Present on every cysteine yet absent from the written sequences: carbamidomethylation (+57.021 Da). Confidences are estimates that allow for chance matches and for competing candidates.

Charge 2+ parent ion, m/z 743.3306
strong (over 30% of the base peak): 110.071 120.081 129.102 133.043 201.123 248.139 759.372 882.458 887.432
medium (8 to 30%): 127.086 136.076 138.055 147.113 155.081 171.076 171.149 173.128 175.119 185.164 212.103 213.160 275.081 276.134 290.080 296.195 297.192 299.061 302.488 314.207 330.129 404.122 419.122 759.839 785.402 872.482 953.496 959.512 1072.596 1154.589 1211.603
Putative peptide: (carb)-ACEEAPPSAAHFR (confidence 0.85)
Modified residues: carbamylation on the N-terminus; Calculated mass: 1484.6467 Da; Intensity explained: 35%; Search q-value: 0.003; From protein: Cartilage intermediate layer protein 1 (CILP, O75339); Position in protein: 901-913
Identified fragments: y8 = 882.458; immonium F = 120.081; immonium C(cam) = 133.043; immonium H = 110.071; b2 = 275.081; y7 = 785.402; y9 = 953.496; internal CEE = 419.122; y1 = 175.119; b3 = 404.122; internal EEA = 330.129

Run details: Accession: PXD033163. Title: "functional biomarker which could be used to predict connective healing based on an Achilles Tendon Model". Species: Homo sapiens. The sample: material: Achilles tendon biopsy; clinical group: acute Achilles tendon rupture; method: C18 nanoLC, Q Exactive HF, data-dependent HCD. The enzyme used for digestion was trypsin. Fragmentation method: HCD.